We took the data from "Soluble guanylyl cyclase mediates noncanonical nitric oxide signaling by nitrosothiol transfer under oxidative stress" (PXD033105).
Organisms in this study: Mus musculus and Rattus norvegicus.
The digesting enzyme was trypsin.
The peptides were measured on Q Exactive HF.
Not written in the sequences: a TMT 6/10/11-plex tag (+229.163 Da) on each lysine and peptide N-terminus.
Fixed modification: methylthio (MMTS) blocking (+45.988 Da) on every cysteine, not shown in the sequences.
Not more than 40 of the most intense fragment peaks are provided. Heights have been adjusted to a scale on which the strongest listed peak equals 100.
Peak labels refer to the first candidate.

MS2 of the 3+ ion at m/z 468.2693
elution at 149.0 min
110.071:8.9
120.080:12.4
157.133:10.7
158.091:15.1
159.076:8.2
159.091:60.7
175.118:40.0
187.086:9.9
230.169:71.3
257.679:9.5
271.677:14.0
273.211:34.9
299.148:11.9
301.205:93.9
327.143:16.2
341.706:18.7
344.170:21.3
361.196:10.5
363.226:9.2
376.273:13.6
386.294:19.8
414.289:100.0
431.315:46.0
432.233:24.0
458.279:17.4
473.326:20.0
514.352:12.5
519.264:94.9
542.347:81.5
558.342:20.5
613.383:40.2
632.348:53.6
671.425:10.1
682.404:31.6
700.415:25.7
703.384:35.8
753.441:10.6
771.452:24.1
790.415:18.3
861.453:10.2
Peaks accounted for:
m/z 158.091: y1-NH3
m/z 159.076: int(AS)
m/z 159.091: imm(W)
m/z 175.118: y1
m/z 230.169: intact tag
m/z 273.211: a1
m/z 301.205: b1
m/z 344.170: y2-NH3
m/z 361.196: y2
m/z 386.294: a2
m/z 414.289: b2
m/z 432.233: y3
m/z 514.352: a3
m/z 519.264: y4
m/z 542.347: b3
m/z 613.383: b4
m/z 632.348: y5
m/z 682.404: b5-H2O
m/z 700.415: b5
m/z 703.384: y6
m/z 753.441: b6-H2O
m/z 771.452: b6
m/z 790.415: y7
m/z 861.453: y8
Assignment: ALQASALSAWR
ID confidence: near certain, 99%
Competing matches: nothing close
Formula: C60[13C]4H104N17[15N]O17
Monoisotopic mass: 1401.7931 Da
Mass error: -5.0 ppm
Bonds covered: 10 of 10
Protein: Fructose-bisphosphate aldolase C (Aldoc, P09117)
Organism: Rattus norvegicus
Residues whose order the peaks leave open: none